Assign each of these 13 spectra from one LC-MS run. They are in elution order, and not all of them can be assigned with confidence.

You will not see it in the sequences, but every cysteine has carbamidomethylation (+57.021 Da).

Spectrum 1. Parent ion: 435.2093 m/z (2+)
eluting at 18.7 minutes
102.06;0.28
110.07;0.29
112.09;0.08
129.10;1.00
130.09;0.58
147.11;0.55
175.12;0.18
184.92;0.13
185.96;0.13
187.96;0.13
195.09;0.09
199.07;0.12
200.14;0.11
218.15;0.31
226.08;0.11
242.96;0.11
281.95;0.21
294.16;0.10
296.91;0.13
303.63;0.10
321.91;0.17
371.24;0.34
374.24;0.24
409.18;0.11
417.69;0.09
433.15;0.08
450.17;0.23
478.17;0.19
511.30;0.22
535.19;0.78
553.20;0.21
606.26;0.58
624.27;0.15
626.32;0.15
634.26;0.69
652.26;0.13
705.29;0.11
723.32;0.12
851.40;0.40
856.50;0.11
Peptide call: ENDHGVAK
Estimated probability: 99%
Elemental formula: C35H56N12O14
Precursor error: +0.2 ppm
Protein match: Titin (Ttn, A2ASS6)
Cleavage: one end was not made by the enzyme
Marked peaks: 102.06: a1+; 110.07: immonium H; 129.10: y1-H2O+; 130.09: y1-NH3+; 147.11: y1+; 195.09: int HG; 200.14: y2-H2O+; 218.15: y2+; 226.08: b2-H2O+; 294.16: int HGV; 374.24: y4+; 409.18: int DHGV; 478.17: b4-H2O+; 511.30: y5+; 535.19: b5-H2O+; 553.20: b5+; 624.27: a6+; 626.32: y6+; 634.26: b6-H2O+; 652.26: b6+; 705.29: b7-H2O+

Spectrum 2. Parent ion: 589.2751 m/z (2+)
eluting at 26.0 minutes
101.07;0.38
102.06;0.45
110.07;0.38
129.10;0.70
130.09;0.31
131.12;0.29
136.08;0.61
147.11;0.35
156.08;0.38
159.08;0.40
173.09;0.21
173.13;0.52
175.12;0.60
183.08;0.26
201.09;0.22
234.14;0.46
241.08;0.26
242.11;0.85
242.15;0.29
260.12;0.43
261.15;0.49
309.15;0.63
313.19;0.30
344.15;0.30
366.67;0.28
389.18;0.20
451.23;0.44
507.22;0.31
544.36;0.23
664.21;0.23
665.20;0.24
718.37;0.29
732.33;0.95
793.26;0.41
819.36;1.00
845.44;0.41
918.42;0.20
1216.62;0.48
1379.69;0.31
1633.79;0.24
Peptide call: SATVSPQYTSH
Estimated probability: 99%
Elemental formula: C50H76N14O19
Precursor error: -4.6 ppm
Protein match: Sorbin and SH3 domain containing 1 (Sorbs1, A0A5F8MPJ2)
Cleavage: one end was not made by the enzyme
Marked peaks: 101.07: immonium Q; 110.07: immonium H; 136.08: immonium Y; 156.08: y1+; 159.08: b2+; 242.11: b3-H2O+; 260.12: b3+; 344.15: y3+; 366.67: y6++; 389.18: int PQY; 507.22: y4+; 732.33: y6+; 819.36: y7+; 918.42: y8+

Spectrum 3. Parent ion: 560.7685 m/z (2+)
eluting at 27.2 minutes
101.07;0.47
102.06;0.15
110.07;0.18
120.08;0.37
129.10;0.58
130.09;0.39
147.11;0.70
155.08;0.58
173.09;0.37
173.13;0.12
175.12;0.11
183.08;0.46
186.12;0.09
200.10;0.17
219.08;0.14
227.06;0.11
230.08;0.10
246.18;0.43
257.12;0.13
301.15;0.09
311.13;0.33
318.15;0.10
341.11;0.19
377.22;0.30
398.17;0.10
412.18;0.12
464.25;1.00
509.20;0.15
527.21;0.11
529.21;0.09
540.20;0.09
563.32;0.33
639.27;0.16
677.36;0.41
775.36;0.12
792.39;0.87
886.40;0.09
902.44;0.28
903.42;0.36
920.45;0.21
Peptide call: EAQN[Deamidated]NVSMVK
Estimated probability: 95%
Elemental formula: C45H77N13O18S
Precursor error: -0.5 ppm
Protein match: Nebulette (Nebl, B7ZCI2)
Marked peaks: 101.07: immonium Q; 102.06: a1+; 129.10: y1-H2O+; 130.09: y1-NH3+; 147.11: y1+; 173.09: a2+; 183.08: b2-H2O+; 200.10: int AQ; 219.08: int SM; 230.08: int N[Deamidated]N; 246.18: y2+; 301.15: a3+; 311.13: b3-H2O+; 318.15: int VSM; 377.22: y3+; 464.25: y4+; 540.20: b5-H2O+; 563.32: y5+; 639.27: b6-H2O+; 677.36: y6+; 775.36: y7-NH3+; 792.39: y7+; 902.44: y8-H2O+; 903.42: y8-NH3+; 920.45: y8+

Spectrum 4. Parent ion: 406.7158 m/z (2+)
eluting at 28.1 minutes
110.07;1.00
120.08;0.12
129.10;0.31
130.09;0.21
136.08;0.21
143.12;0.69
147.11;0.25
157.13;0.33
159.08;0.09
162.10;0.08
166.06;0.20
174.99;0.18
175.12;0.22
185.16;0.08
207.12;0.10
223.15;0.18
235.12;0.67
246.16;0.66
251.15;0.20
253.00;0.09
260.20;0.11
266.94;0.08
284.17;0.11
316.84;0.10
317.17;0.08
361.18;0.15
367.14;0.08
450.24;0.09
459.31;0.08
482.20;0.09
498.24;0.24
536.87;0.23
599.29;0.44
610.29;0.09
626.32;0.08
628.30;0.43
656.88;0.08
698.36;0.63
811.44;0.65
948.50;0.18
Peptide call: ALSQEHK
Estimated probability: 60%
Marked peaks: 110.07: immonium H; 129.10: y1-H2O+; 130.09: y1-NH3+; 147.11: y1+; 157.13: a2+; 284.17: y2+; 482.20: int SQEH; 610.29: y5-H2O+; 628.30: y5+

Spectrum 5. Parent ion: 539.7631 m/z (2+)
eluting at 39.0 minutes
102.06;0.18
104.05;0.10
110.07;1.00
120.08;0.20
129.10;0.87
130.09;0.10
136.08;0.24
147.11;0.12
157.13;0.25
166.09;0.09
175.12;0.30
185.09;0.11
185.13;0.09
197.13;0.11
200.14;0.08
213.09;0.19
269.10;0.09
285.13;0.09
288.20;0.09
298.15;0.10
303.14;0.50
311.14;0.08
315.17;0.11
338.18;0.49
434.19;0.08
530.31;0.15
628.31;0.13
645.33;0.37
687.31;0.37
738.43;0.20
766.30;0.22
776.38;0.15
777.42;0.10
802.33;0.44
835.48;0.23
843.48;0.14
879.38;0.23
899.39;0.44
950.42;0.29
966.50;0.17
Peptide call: KALSNMMHF
Estimated probability: 99%
Elemental formula: C47H75N13O12S2
Precursor error: +1.6 ppm
Protein match: Troponin T, cardiac muscle (Tnnt2, P50752)
Cleavage: one end was not made by the enzyme
Marked peaks: 104.05: immonium M; 110.07: immonium H; 120.08: immonium F; 166.09: y1+; 200.14: b2+; 285.13: y2-H2O+; 303.14: y2+; 315.17: int LSN; 434.19: y3+; 628.31: b6-NH3+; 645.33: b6+; 766.30: y6+; 776.38: b7+; 879.38: y7+; 950.42: y8+

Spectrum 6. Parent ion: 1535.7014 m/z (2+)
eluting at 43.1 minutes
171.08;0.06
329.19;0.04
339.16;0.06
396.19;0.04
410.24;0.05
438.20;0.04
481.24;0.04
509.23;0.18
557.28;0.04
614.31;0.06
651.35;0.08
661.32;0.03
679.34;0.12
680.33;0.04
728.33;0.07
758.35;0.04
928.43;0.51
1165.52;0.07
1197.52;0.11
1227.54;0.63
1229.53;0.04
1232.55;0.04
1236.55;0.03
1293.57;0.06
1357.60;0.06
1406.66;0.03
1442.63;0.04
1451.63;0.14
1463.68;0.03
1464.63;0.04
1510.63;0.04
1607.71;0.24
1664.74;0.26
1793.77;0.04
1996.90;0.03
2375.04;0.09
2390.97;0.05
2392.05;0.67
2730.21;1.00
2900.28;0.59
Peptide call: GLP[Oxidation]GPP[Oxidation]GAP[Oxidation]GPQGFQGPPGEP[Oxidation]GEP[Oxidation]GGSGPMGPR
Estimated probability: 35%
Marked peaks: 171.08: int P[Oxidation]G; 329.19: y3+; 339.16: int PP[Oxidation]GA; 396.19: int P[Oxidation]GPQ; 438.20: int P[Oxidation]GPP[Oxidation]G; 509.23: int P[Oxidation]GPP[Oxidation]GA; 557.28: y5+; 614.31: y6+; 651.35: a8+; 679.34: b8+; 758.35: y8+; 928.43: y10+; 1227.54: y13+; 1406.66: b15+; 1463.68: b16+; 1607.71: y17+; 1664.74: y18+; 2375.04: y25-NH3+; 2392.05: y25+; 2730.21: y29+; 2900.28: y31+

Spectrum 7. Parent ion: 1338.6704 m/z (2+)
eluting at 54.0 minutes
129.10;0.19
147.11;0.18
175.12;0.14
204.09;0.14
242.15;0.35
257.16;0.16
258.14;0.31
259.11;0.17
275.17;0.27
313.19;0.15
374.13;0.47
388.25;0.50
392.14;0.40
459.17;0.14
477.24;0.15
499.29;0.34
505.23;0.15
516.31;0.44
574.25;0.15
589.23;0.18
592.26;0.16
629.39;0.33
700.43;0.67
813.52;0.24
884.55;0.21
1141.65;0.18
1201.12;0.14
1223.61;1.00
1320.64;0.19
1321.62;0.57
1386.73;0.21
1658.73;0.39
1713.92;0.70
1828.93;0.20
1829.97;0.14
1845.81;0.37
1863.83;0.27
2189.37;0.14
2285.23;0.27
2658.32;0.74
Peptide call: EFDISQQN[Deamidated]SKIEDEQALALQLQK
Estimated probability: 95%
Elemental formula: C115H186N30O43
Precursor error: -1.0 ppm
Protein match: Myosin-6 (Myh6, Q02566)
Marked peaks: 129.10: y1-H2O+; 147.11: y1+; 242.15: int LQ; 257.16: y2-H2O+; 258.14: y2-NH3+; 259.11: b2-H2O+; 275.17: y2+; 313.19: int QAL; 374.13: b3-H2O+; 388.25: y3+; 392.14: b3+; 477.24: a4+; 499.29: y4-NH3+; 505.23: b4+; 516.31: y4+; 574.25: b5-H2O+; 592.26: b5+; 629.39: y5+; 700.43: y6+; 813.52: y7+; 884.55: y8+; 1141.65: y10+; 1713.92: y15+; 1845.81: b16-H2O+; 1863.83: b16+; 2285.23: y20+

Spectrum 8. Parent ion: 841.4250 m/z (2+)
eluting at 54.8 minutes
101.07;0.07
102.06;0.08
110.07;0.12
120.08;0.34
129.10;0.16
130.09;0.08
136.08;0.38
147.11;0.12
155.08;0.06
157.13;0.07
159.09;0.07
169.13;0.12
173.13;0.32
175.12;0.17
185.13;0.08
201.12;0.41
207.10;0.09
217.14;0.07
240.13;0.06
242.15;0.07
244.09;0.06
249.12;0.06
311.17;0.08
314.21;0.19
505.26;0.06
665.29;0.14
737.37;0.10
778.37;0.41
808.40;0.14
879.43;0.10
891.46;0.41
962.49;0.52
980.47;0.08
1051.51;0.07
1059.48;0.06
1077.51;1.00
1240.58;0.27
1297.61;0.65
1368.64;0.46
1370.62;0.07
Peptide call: SIIAGYN[Deamidated]AILCCAVR
Estimated probability: 99%
Elemental formula: C72H120N20O22S2
Precursor error: +1.6 ppm
Protein match: Myosin-binding protein C, cardiac-type (Mybpc3, O70468)
Marked peaks: 136.08: immonium Y; 157.13: int IA-CO; 173.13: a2+; 175.12: y1+; 185.13: int IA; 201.12: b2+; 242.15: int IAG; 314.21: b3+; 505.26: y4+; 665.29: y5+; 778.37: y6+; 891.46: y7+; 962.49: y8+; 1077.51: y9+; 1240.58: y10+; 1297.61: y11+; 1368.64: y12+

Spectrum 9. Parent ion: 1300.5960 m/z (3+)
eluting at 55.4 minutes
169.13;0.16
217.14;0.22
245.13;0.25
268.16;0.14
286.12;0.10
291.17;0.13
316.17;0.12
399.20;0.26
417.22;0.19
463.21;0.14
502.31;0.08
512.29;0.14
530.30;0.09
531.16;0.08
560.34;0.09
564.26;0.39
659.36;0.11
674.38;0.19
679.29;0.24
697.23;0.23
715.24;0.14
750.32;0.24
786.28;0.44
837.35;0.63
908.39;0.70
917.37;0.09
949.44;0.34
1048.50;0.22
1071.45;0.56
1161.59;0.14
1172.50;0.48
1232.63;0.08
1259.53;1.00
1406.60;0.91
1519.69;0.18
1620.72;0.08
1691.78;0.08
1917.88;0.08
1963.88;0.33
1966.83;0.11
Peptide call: VGCVDTRSGNCYLDIRPRGDN[Deamidated]GDTACSNEIGVGVSK
Estimated probability: 20%
Alternatives: VGCVDTRSGNCYLDIRPRGDNGDTACSN[Deamidated]EIGVGVSK 5%
Marked peaks under the best match: 1963.88: b17+

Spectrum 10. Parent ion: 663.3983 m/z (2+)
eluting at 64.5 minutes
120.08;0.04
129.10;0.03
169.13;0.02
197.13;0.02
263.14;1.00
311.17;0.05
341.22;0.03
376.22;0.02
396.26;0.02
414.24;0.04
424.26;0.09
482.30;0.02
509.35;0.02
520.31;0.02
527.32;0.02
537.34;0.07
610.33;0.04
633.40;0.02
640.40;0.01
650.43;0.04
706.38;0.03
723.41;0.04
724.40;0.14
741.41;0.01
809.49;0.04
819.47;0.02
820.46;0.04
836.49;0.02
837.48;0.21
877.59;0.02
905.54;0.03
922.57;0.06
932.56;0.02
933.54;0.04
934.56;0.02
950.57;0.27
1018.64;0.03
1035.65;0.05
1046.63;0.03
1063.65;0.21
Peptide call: KVGEPVNLLIPF
Estimated probability: 85%
Elemental formula: C64H104N14O16
Precursor error: +5.0 ppm
Protein match: Myosin-binding protein C, cardiac-type (Mybpc3, O70468)
Cleavage: one end was not made by the enzyme
Marked peaks: 120.08: immonium F; 169.13: int PV-CO; 197.13: int PV; 263.14: y2+; 311.17: int PVN; 341.22: int NLL; 376.22: y3+; 414.24: b4+; 424.26: int PVNL; 537.34: int PVNLL; 650.43: int PVNLLI; 724.40: b7+; 809.49: a8+; 819.47: b8-H2O+; 820.46: b8-NH3+; 837.48: b8+; 922.57: a9+; 932.56: b9-H2O+; 933.54: b9-NH3+; 950.57: b9+; 1035.65: a10+; 1046.63: b10-NH3+; 1063.65: b10+

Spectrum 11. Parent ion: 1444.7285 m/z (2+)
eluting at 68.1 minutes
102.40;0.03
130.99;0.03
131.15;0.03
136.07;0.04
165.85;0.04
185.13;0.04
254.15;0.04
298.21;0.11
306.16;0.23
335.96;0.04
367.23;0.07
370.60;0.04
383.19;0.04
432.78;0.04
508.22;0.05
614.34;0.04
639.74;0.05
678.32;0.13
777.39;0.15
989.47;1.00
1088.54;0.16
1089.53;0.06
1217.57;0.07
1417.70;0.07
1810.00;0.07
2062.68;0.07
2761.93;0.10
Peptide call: ALLLSQSLAEGCVESLEVPDVAVSN[Deamidated]MR
Estimated probability: 90%
Elemental formula: C122H206N32O44S2
Precursor error: +4.1 ppm
Protein match: Titin (Ttn, A2ASS6)
Marked peaks: 185.13: b2+; 298.21: b3+; 306.16: y2+; 508.22: y4+; 678.32: y6+; 777.39: y7+; 989.47: y9+; 1088.54: y10+; 1217.57: y11+; 1417.70: y13+

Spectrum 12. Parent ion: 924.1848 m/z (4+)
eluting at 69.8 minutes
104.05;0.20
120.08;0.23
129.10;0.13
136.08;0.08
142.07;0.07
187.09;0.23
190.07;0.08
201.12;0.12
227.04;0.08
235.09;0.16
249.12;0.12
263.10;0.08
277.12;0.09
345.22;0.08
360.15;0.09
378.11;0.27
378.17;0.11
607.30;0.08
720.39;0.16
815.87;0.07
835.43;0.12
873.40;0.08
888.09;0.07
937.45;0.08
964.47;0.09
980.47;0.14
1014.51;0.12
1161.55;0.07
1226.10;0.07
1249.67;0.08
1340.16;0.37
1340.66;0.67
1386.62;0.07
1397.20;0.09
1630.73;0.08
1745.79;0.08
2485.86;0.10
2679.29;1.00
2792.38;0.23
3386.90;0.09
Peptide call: MMDFETFLPMLQHISKN[Deamidated]KDTGTYEDFVEGLR
Estimated probability: 60%
Marked peaks: 104.05: immonium M; 120.08: immonium F; 136.08: immonium Y; 235.09: a2+; 249.12: int TF; 277.12: int FE; 345.22: y3+; 360.15: int FET-H2O; 378.11: b3+; 378.17: int FET; 607.30: int PMLQH; 835.43: y7+; 964.47: y8+; 980.47: y17++; 1226.10: y21++; 1340.16: y23++; 1340.66: y23++ isotope; 2679.29: y23+; 2792.38: y24+

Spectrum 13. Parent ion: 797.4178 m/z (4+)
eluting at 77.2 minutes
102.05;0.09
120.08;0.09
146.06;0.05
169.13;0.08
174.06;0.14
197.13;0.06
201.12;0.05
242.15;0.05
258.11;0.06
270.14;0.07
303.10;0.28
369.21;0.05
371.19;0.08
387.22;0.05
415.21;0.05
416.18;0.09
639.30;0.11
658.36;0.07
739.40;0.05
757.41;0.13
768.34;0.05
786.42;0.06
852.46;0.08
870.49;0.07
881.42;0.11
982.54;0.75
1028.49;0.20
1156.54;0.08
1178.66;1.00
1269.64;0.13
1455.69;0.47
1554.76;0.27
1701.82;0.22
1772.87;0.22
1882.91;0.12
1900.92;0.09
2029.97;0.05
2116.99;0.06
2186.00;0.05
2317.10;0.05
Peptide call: LSSVIQELLSSEQAFVGELQFLESHHMK
Estimated probability: 90%
Elemental formula: C142H224N36O45S
Precursor error: +11.1 ppm
Protein match: Obscurin (Obscn, A2AAJ9)
Marked peaks: 102.05: immonium E; 120.08: immonium F; 201.12: b2+; 242.15: int IQ; 258.11: int QE; 270.14: b3-H2O+; 369.21: b4-H2O+; 371.19: int IQE; 387.22: b4+; 415.21: y3+; 639.30: y5+; 739.40: b7-H2O+; 757.41: b7+; 768.34: y6+; 852.46: b8-H2O+; 870.49: b8+; 881.42: y7+; 1028.49: y8+; 1156.54: y9+; 1269.64: y10+; 1455.69: y12+; 1554.76: y13+; 1701.82: y14+; 1772.87: y15+; 1882.91: y16-H2O+; 1900.92: y16+; 2029.97: y17+; 2116.99: y18+; 2186.00: y19-H2O+; 2317.10: y20+

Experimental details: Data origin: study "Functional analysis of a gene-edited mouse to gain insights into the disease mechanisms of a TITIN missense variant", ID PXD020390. Origin (species): Mus musculus. Recorded for this sample: material: heart. Digested with trypsin. The spectra were recorded on Q Exactive.